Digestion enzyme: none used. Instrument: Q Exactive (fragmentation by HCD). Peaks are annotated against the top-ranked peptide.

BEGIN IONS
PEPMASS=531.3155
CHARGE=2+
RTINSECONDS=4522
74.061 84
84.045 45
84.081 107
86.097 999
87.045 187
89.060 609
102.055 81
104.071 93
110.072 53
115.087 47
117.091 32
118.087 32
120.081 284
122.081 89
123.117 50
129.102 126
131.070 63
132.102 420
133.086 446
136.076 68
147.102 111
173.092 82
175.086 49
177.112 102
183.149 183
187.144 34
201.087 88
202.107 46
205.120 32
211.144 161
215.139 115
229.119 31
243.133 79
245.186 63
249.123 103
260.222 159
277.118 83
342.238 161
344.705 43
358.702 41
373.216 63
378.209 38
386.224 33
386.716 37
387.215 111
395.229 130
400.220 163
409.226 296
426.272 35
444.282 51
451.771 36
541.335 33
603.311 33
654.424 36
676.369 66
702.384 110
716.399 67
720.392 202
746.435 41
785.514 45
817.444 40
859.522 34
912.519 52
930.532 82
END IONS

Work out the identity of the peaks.
132.102: y1 +I
245.186: y2 +I
342.238: y3 +P
785.514: y7
277.118: b2 +FE
720.392: b6
817.444: b7 +P
409.226: b7(2+)
930.532: b8 +I
702.384: b6-H2O
400.220: b7-H2O(2+)
912.519: b8-H2O
249.123: a2
183.149: int(PI-CO)
187.144: int(TL-CO)
211.144: int(PI)
215.139: int(TL)
444.282: int(KTLT)
74.061: imm(T)
84.045: imm(E-H2O)
84.081: imm(K-NH3)
86.097: imm(L/I)
102.055: imm(E)
120.081: imm(F)

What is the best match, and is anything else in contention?
FEKTLTPII
Confidence in the match: almost certain, 98%
Other possibilities: none close

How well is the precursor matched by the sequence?
Expected m/z 531.3157; deviation -0.4 ppm.